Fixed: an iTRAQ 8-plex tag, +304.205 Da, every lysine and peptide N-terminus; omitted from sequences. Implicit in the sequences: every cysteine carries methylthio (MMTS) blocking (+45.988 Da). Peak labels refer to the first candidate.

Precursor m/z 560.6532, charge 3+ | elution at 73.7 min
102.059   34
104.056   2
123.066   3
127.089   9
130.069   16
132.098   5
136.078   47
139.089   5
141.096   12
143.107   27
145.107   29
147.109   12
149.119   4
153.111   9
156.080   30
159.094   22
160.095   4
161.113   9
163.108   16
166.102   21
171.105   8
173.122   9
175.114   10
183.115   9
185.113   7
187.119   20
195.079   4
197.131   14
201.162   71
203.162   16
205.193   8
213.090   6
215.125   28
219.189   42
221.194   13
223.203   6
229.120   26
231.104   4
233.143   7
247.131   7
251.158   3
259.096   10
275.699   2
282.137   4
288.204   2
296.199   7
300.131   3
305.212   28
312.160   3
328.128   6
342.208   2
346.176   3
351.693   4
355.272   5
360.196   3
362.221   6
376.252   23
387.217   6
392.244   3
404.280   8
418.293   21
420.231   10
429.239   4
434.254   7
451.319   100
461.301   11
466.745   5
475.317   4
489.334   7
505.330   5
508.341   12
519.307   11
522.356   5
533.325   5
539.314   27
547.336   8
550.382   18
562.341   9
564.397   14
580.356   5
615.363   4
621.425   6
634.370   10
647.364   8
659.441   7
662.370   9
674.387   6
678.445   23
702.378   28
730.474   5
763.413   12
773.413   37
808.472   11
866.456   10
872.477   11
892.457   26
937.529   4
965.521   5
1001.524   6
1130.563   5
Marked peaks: y1 at 451.319, y2 at 550.382, y2^2 at 275.699, y4 at 808.472, b1 at 376.252, b2 at 539.314, b3 at 702.378, b4 at 773.413, b5 at 872.477, b6 at 1001.524, b7 at 1130.563, a3 at 674.387, immonium Y at 136.078, cleaved tag at 305.212
Candidates:
  AYYAVEEVK (prob. 99%)
Chemical formula: C64[13C]14H122N16[15N]2O22
Theoretical neutral mass: 1678.9391 Da
Error: -0.8 ppm
Intensity explained: 27%
Bond coverage: 8 of 8
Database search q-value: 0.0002
Order taken from the database: none

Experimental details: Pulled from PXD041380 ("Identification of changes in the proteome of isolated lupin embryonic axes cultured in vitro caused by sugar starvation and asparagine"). Species in the dataset: Lupinus albus and Lupinus mutabilis. Sample details: material: embryonic axes; time: 96 h in vitro culture; medium: Heller medium. Cleavage enzyme: trypsin. Which instrument? Q Exactive.